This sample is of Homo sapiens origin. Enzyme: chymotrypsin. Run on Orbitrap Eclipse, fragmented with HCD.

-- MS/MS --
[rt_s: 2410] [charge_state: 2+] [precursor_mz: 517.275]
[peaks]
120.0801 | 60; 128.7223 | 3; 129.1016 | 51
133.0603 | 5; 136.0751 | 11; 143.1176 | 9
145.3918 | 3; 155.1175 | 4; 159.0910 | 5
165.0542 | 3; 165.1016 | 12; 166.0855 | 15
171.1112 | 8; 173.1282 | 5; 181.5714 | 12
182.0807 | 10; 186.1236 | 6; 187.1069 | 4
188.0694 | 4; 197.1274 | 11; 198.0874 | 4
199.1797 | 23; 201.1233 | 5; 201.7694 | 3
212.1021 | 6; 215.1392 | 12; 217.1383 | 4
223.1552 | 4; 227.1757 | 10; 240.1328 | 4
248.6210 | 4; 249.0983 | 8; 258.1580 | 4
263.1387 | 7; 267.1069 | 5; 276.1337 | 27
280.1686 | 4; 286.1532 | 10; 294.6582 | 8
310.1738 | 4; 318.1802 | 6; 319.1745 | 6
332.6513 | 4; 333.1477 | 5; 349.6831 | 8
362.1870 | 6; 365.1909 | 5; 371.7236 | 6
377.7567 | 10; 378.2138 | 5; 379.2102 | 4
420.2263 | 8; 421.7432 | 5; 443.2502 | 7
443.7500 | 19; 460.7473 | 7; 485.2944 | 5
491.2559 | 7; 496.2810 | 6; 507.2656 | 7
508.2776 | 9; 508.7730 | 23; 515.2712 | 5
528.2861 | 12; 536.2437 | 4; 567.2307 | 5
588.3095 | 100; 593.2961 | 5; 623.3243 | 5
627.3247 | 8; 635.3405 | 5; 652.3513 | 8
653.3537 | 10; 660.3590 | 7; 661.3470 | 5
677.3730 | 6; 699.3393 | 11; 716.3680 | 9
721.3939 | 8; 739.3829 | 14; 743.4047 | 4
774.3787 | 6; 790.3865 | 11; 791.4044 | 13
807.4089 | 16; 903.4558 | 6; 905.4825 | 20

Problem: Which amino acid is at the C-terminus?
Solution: R = arginine.

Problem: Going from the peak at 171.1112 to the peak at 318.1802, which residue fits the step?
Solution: The gap amounts to 147.0690; the matching residue is phenylalanine (F) at residue mass 147.0684.

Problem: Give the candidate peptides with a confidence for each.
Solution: GLFQPATSGR
Estimated confidence: near certain, 99%
Competing matches: n/a

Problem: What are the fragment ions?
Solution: 319.1745: y3 | 491.2559: y5 | 588.3095: y6 | 294.6582: y6^2 | 716.3680: y7 | 171.1112: b2 | 318.1802: b3 | 699.3393: y7-NH3 | 349.6831: y7-H2O^2 | 143.1176: a2 | 120.0801: Imm-F

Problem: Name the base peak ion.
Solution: The identity of the m/z 588.3095 peak is y6: the last 6 residues (PATSGR), charge 1+.

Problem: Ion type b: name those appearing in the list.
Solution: b2 and b3.

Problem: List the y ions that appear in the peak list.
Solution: y3, y5, y6 and y7.